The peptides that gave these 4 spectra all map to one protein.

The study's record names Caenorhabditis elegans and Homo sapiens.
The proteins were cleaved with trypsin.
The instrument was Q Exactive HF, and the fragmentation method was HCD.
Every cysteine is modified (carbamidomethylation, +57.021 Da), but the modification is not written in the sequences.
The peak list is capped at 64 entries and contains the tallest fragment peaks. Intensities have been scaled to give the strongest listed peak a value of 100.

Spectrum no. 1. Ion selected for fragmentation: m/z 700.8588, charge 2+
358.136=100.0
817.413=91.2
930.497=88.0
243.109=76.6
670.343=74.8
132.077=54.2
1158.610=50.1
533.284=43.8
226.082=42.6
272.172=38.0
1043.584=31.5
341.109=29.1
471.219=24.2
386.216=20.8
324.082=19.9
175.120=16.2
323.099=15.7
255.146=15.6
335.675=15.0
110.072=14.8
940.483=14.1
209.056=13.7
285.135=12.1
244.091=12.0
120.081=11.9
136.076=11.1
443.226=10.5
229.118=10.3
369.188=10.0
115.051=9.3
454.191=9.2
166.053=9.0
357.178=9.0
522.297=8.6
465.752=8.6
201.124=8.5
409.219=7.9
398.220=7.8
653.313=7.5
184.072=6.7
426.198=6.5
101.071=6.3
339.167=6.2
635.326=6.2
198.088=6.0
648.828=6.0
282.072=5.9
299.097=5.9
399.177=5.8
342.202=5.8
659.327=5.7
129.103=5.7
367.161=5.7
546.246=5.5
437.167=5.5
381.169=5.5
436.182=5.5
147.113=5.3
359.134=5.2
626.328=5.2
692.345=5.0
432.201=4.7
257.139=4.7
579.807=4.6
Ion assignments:
mz,ion
358.136,b3
817.413,y6
930.497,y7
243.109,b2
670.343,y5
1158.610,y9
533.284,y4
226.082,b2-NH3
272.172,y2
1043.584,y8
341.109,b3-NH3
471.219,b4
386.216,y3
175.120,y1
255.146,y2-NH3
335.675,y5²⁺
110.072,Imm-H
285.135,internal FH
244.091,internal QD
120.081,Imm-F
443.226,a4
229.118,internal DI
369.188,y3-NH3
454.191,b4-NH3
357.178,internal QDI
522.297,y8²⁺
465.752,y7²⁺
201.124,internal DI-CO
398.220,internal LFH
653.313,y5-NH3
101.071,Imm-Q
635.326,y10-NH3²⁺
399.177,internal HFN
342.202,internal DIL
546.246,internal FHFN
692.345,prec-NH3²⁺
432.201,internal FHF
257.139,internal FH-CO
579.807,y9²⁺
Proposed sequence: NQDILFHFNPR [0.99]

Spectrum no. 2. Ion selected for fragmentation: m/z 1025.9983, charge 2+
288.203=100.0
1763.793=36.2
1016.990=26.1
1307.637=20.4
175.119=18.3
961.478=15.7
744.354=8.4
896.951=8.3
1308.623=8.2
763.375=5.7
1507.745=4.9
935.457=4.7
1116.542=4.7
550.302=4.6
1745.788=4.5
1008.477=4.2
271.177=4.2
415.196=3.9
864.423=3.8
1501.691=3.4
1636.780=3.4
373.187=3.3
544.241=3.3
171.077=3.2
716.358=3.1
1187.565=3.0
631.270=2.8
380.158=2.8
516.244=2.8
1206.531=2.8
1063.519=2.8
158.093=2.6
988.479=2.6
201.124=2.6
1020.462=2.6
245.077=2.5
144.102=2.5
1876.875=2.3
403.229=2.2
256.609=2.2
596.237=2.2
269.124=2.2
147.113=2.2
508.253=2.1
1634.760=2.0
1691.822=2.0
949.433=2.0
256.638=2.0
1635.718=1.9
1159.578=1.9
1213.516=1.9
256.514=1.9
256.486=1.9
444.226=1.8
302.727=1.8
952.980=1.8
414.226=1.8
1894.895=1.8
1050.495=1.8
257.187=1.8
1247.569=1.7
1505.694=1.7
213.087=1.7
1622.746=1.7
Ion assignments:
mz,ion
288.203,y2
1763.793,b15
1016.990,prec-H2O²⁺
1307.637,y11
175.119,y1
961.478,y16²⁺
744.354,b6
896.951,y15²⁺
1507.745,y13
935.457,y8
1116.542,b9
550.302,y4
1745.788,b15-H2O
271.177,y2-NH3
415.196,b3
864.423,y7
1501.691,b13
1636.780,y14
373.187,internal PFQ
544.241,b4
716.358,a6
1187.565,b10
631.270,b5
516.244,a4
1063.519,y9
158.093,y1-NH3
988.479,b8
201.124,internal SL
1876.875,b16
403.229,y3
1159.578,a10
444.226,internal PFQA
Proposed sequence: EERESLPFQAGQEFDLR [0.99]

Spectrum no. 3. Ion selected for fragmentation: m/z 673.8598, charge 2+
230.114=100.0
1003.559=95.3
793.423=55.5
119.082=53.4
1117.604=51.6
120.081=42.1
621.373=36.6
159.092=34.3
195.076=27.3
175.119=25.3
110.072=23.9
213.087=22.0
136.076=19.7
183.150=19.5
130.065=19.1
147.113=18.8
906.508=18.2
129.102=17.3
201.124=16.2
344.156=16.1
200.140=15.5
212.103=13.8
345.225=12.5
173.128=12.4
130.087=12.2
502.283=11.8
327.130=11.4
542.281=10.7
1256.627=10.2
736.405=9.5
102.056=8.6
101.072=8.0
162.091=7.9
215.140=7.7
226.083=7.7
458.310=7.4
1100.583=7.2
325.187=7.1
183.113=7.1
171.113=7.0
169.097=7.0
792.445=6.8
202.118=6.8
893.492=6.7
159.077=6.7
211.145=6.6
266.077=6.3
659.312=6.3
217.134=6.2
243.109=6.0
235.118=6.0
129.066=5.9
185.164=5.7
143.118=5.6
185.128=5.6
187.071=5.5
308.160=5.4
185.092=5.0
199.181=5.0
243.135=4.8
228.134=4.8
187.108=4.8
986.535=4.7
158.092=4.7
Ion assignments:
mz,ion
230.114,b2
1003.559,y9
793.423,y7
1117.604,y10
621.373,y5
175.119,y1
213.087,b2-NH3
136.076,Imm-Y
183.150,internal PI-CO
906.508,y8
344.156,b3
212.103,b2-H2O
345.225,y3
502.283,y9²⁺
327.130,b3-NH3
736.405,y6
101.072,Imm-Q
458.310,y4
1100.583,y10-NH3
325.187,internal NPI
171.113,internal IG
202.118,a2
211.145,internal PI
243.109,internal QN
143.118,internal IG-CO
986.535,y9-NH3
158.092,y1-NH3
Proposed sequence: TQNPIGDYIGLR [0.99]

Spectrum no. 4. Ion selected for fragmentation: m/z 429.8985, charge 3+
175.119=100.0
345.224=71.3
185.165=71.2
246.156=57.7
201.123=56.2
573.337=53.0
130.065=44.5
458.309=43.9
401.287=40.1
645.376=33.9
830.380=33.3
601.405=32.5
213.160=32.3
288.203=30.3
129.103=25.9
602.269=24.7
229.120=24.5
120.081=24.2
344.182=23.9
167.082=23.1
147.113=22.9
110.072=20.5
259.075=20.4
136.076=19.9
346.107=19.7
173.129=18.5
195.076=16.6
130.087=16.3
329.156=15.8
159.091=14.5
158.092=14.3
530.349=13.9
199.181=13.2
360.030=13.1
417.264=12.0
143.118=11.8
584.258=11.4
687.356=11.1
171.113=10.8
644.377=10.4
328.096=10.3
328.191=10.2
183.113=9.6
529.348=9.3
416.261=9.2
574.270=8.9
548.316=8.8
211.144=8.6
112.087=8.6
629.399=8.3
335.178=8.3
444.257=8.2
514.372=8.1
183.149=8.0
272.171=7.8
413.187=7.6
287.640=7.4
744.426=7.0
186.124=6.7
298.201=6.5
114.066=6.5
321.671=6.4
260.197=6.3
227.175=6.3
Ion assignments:
mz,ion
175.119,y1
345.224,y3
246.156,y2
573.337,y5
458.309,y4
830.380,b7
602.269,b5
329.156,b3
159.091,Imm-W
158.092,y1-NH3
584.258,b5-H2O
574.270,a5
112.087,Imm-R-NH3
Proposed sequence: GDRWSLDLVAR [0.99]

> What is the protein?
Galectin (lec-4, Q9GNP5, Caenorhabditis elegans).

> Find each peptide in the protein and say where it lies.
EERESLPFQAGQEFDLR (84-100), GDRWSLDLVAR (177-187), NQDILFHFNPR (188-198), TQNPIGDYIGLR (258-269).

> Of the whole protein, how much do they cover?
Coverage: 51 of 283 residues, 18%.